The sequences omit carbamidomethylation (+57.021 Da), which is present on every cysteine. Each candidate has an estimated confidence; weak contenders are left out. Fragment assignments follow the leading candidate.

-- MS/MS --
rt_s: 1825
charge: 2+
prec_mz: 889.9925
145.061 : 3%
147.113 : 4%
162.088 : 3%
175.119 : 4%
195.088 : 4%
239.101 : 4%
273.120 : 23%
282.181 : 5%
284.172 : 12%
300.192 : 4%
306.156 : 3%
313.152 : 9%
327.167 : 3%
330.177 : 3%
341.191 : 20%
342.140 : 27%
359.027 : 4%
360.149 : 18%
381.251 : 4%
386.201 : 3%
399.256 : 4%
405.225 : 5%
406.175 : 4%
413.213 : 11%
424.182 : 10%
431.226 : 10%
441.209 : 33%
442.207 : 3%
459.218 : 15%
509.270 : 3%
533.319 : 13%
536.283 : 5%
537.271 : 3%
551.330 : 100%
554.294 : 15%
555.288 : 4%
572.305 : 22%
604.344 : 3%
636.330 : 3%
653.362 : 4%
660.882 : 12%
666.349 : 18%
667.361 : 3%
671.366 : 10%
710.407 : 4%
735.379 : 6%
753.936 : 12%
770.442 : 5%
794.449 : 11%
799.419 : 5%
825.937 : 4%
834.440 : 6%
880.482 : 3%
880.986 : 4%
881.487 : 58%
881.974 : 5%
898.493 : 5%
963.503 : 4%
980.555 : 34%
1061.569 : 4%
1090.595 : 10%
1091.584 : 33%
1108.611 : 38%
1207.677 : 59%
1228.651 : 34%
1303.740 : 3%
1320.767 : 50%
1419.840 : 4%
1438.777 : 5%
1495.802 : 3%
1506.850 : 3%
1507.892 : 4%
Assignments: {"y1 +K": 147.113, "y2 +H": 284.172, "y3 +G": 341.191, "y5 +PI": 551.330, "y6 +D": 666.349, "y7 +K": 794.449, "y8 +S": 881.487, "y9 +V": 980.555, "y10 +Q": 1108.611, "y11 +V": 1207.677, "y11²⁺": 604.344, "y12 +L": 1320.767, "y12²⁺": 660.882, "y13 +V": 1419.840, "y13²⁺": 710.407, "y14 +S": 1506.850, "y14²⁺": 753.936, "b2 +SG": 145.061, "b3 +Q": 273.120, "b4 +S": 360.149, "b5 +V": 459.218, "b6 +L": 572.305, "b7 +V": 671.366, "b8 +Q": 799.419, "b9 +V": 898.493, "b12 +SKD": 1228.651, "b14 +PI": 1438.777, "b15 +G": 1495.802, "y10-H2O": 1090.595, "y10-NH3": 1091.584, "y12-NH3": 1303.740, "b4-H2O": 342.140, "b5-H2O": 441.209, "b6-H2O": 554.294, "b6-NH3": 555.288, "b7-H2O": 653.362, "b9-H2O": 880.482, "a5": 431.226, "precursor-H2O²⁺": 880.986, "int(GH)": 195.088, "int(SVL-H2O)": 282.181, "int(SVL)": 300.192, "int(SVLV)": 399.256, "int(PIGH)": 405.225}
Leading candidate: SGQSVLVQVSKDPIGHK 0.99
Modified residues: none
Formula: C77H131N23O25
Calculated monoisotopic mass: 1777.9686 Da
Precursor error: +1.0 ppm
Share of listed intensity explained: 85%
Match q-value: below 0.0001
Protein match: Ribonuclease E (FRAAL1923, Q0RPG0)
Position in protein: 849-865
Protein's organism: Frankia alni
Precursor neutral mass: 1777.970 Da

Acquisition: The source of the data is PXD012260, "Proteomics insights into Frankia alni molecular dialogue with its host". The sample was prepared from Frankia alni ACN14a. The sample: strain: ACN14a. Digestion protease: trypsin. Instrument of acquisition: Q Exactive.